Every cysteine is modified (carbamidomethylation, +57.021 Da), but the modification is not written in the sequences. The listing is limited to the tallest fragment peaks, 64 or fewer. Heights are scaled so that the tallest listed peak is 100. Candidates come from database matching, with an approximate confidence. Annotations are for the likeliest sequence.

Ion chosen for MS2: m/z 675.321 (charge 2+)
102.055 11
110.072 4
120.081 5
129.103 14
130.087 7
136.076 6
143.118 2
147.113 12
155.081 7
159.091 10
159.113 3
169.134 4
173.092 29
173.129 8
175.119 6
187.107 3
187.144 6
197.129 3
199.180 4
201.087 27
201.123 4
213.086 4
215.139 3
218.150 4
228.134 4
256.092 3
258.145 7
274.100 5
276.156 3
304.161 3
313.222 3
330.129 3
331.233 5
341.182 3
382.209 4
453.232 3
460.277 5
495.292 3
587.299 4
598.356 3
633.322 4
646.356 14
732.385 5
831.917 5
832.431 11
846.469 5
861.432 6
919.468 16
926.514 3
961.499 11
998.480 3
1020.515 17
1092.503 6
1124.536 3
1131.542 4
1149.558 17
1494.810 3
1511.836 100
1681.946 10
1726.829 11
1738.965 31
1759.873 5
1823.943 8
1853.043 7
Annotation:
147.113,y1 +K
218.150,y2 +A
331.233,y3 +L
460.277,y4 +E
646.356,y5 +W
832.431,y6 +W
919.468,y7 +S
1020.515,y8 +T
1149.558,y9 +E
201.087,b2 +AE
330.129,b3 +E
129.103,y1-H2O
130.087,y1-NH3
201.123,y2-NH3
313.222,y3-H2O
1131.542,y9-H2O
173.092,a2
102.055,imm(E)
159.091,imm(W)
ID: AEETSWWELAK
Reliability: very strong
PTMs: none
Calculated mass: 1348.6299 Da
Explained intensity: 39%
Cleavages seen: 9 of 10
Source protein: CS domain-containing protein (Tb11.01.7120, Q381N7)
Taxon: Trypanosoma brucei
Order taken from the database: A1-E2

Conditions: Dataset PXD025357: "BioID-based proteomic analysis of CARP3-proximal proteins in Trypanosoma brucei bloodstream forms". The sample under study is from Trypanosoma brucei. Experimental condition: material: cells; time: bloodstream form. Protease for the digest: trypsin. Instrument of acquisition: Q Exactive. Fragment m/z values are singly charged equivalents where a charge could be assigned, and as recorded otherwise.